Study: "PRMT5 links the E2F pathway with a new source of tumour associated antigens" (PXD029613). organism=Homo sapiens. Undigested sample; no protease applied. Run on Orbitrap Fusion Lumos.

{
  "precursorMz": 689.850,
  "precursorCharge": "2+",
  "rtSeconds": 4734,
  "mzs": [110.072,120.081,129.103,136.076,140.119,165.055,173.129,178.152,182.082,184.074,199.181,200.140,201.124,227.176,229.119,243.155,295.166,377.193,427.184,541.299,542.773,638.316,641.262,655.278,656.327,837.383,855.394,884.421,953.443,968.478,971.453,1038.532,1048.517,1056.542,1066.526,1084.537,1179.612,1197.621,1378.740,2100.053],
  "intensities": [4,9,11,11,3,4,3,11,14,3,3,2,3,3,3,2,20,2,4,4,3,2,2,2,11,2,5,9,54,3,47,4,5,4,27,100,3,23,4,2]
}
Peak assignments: 136.076 imm(Y), 173.129 SL-CO internal, 182.082 y1+, 199.181 LL-CO internal, 201.124 SL internal, 227.176 LL internal, 295.166 y2+, 377.193 b7++, 427.184 PVDD internal, 541.299 b5+, 542.773 b10++, 638.316 b6-H2O+, 655.278 PVDDPM internal, 656.327 b6+, 884.421 b8+, 971.453 b9+, 1056.542 a10+, 1066.526 b10-H2O+, 1084.537 b10+, 1179.612 b11-H2O+, 1197.621 b11+
Call: KTPVDDPMSLLY (0.99)
PTMs: none
Elemental formula: C62H99N13O20S
Calculated monoisotopic mass: 1377.6850 Da
Cleavages seen: 7 of 11
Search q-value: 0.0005
Source protein: DNA-binding protein inhibitor ID-2 (ID2, Q02363)
Protein positions: 26-37
Species: Homo sapiens
Neutral mass: 1377.685 Da
Residues the ladder does not order: K1-D5